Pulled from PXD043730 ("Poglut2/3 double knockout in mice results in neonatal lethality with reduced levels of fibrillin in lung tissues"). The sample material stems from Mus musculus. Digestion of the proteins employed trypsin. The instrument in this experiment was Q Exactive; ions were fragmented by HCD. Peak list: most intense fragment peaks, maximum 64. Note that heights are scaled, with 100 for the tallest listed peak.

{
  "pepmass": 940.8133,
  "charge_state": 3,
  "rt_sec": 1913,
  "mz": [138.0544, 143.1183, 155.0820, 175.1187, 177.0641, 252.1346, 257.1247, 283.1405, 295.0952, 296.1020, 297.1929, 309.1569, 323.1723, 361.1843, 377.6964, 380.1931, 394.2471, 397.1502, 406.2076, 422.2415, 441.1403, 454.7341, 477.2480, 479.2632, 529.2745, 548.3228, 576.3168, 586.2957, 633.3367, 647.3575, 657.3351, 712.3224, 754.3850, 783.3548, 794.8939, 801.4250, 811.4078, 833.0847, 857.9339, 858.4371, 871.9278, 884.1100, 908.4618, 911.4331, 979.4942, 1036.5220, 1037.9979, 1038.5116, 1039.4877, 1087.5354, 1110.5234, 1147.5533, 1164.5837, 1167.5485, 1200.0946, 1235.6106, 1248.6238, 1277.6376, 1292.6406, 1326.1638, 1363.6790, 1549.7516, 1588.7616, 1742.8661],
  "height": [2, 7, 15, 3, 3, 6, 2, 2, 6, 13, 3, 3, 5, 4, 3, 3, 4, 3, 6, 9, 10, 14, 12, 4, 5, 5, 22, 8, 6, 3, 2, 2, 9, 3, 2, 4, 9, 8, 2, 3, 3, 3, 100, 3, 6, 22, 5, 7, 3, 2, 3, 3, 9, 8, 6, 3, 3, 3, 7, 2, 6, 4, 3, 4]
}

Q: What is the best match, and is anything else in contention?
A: GLPGPPGAVGPAGKDGEAGAQGAPGPAGPAGER
P(correct): 0.99
Competing matches: nothing close

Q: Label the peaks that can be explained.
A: {"a2": 143.12, "internal-PG": 155.08, "y1": 175.12, "internal-PGP": 252.13, "internal-GAQ": 257.12, "internal-GPAG": 283.14, "internal-GPPG": 309.16, "internal-PPGA": 323.17, "y3": 361.18, "y8++": 377.70, "internal-PGPAG": 380.19, "a5": 394.25, "y9++": 406.21, "b5": 422.24, "y10++": 454.73, "internal-PGPPGA": 477.25, "internal-PPGAVG": 479.26, "y5": 529.27, "a7": 548.32, "b7": 576.32, "y6": 586.30, "b8": 647.36, "y7": 657.34, "y8": 754.39, "y9": 811.41, "y31+++": 884.11, "y10": 908.46, "y11": 979.49, "y12": 1036.52, "y24++": 1038.00, "y25++": 1087.54, "y13-NH3": 1147.55, "y13": 1164.58, "y28++": 1200.09, "y14": 1235.61, "y29++": 1248.62, "y15": 1292.64, "y16": 1363.68, "y18": 1549.75}